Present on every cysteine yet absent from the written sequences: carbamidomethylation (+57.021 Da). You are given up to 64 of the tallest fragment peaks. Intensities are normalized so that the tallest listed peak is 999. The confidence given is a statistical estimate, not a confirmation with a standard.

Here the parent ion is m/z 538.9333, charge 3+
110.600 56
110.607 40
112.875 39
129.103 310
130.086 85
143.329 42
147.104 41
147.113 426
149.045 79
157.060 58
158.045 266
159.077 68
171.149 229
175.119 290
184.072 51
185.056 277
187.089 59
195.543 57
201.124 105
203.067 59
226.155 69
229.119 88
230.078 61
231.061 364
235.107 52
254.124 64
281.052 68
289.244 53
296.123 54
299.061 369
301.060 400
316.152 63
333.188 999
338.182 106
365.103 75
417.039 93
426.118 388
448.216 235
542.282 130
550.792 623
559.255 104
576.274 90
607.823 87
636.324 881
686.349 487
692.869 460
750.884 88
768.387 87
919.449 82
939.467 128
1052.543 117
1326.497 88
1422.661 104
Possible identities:
1) N[Deamidated]DLGNPRGTLQDGTR, 0.99
Modified residues: deamidation on N1
Theoretical neutral mass: 1613.7758 Da
Matched intensity: 47%
Bond coverage: 7 of 14
Neutral mass: 1613.778 Da
Residues whose order the peaks leave open: N1-D2, G4-N5, P6-L10, G13-T14
Fragment ions: internal-GT 159.077, y(1) 175.119, internal-DL-CO 201.124, a(2) 203.067, internal-DL 229.119, b(2) 231.061, a(3) 316.152, y(3) 333.188, y(4) 448.216, y(10)-NH3++ 542.282, y(10)++ 550.792, y(5) 576.274, y(12)++ 636.324, y(13)++ 692.869, b(14)-H2O 1422.661

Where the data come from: The sample analysed here came from Homo sapiens. For digestion, trypsin was used. Peptides were fragmented with HCD.